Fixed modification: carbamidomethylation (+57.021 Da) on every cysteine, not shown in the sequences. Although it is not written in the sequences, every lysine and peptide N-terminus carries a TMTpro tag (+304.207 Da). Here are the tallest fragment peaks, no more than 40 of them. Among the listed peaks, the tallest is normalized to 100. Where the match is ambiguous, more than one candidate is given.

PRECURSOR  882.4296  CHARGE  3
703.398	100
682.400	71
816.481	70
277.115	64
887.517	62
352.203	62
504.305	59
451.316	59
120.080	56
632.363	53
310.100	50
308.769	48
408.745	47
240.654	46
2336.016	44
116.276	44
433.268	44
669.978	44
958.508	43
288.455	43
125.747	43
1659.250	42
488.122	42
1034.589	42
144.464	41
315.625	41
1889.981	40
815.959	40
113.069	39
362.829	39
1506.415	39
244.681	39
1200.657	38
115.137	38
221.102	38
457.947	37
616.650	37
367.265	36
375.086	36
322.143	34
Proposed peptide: QAQALAFEES(+79.97)EVEFGSSK
Posterior probability: 0.99
Mods: phosphorylation on S10; Calculated monoisotopic mass: 2644.2919 Da; Intensity explained: 35%; Bond coverage: 10 of 17; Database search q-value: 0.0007; Protein match: Polyamine-modulated factor 1-binding protein 1 (PMFBP1, Q8TBY8); Location: 59-76; Protein's organism: Homo sapiens; Neutral mass: 2644.267 Da
Peak identities: Imm-F 120.080; b1 433.268; y1 451.316; b2 504.305; b3 632.363; y4 682.400; b4 703.398; b5 816.481; b6 887.517; y6 958.508; b7 1034.589

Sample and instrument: The sample is from Homo sapiens. The sample was digested using trypsin. Fragmentation by HCD; spectra measured on Q Exactive.